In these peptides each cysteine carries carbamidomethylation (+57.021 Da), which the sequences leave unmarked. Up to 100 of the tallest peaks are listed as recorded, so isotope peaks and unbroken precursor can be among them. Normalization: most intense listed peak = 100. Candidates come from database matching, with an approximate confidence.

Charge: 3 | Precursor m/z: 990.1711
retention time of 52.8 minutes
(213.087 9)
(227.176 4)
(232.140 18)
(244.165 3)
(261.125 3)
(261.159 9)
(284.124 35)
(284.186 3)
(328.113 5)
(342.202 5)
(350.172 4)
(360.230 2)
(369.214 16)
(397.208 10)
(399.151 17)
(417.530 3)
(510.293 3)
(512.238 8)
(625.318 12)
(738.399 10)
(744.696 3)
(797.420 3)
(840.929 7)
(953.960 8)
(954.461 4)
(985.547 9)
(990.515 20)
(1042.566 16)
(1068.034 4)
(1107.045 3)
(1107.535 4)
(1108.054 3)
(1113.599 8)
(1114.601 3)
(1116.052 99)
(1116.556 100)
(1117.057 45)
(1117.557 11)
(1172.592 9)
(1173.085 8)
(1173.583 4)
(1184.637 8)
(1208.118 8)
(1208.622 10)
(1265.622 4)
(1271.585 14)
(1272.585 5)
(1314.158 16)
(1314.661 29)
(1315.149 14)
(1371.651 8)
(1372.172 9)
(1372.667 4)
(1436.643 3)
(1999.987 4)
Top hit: LLDPDAIPLNPGLRPDAYYHATAFDGR
P(correct): 90%
Runners-up: none
Mods: none
Chemical formula: C135H202N36O40
Explained intensity: 75%
Bond coverage: 9 of 26
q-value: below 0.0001
From protein: Lipoprotein (MXAN_2183, Q1DAB7)
Protein positions: 98-124
Protein's organism: Myxococcus xanthus
Observed mass: 2967.491 Da
Interpreted peaks: int. DP = 213.087, b2 = 227.176, y2 = 232.140, int. PDA = 284.124, int. DPD = 328.113, b3 = 342.202, int. PDAI = 397.208, int. DPDA = 399.151, b6 = 625.318, b7 = 738.399, y17^2 = 953.960, y17^2 isotope = 954.461, y20-H2O^2 = 1107.045, b20-NH3^2 = 1108.054, y20^2 = 1116.052, y20^2 isotope = 1116.556, y20^2 2nd isotope = 1117.057, y20^2 3rd isotope = 1117.557, y21^2 = 1172.592, y21^2 isotope = 1173.085, y21^2 2nd isotope = 1173.583, y22^2 = 1208.118, y22^2 isotope = 1208.622, y23^2 = 1265.622, y11 = 1271.585, y11 isotope = 1272.585, y24^2 = 1314.158, y24^2 isotope = 1314.661, y25^2 = 1371.651

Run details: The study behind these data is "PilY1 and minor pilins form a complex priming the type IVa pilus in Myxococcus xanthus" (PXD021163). The material is from Myxococcus xanthus DK 1622. Sample details: strain: DK1622 derivative. The digesting enzyme was trypsin. Data acquired on Q Exactive.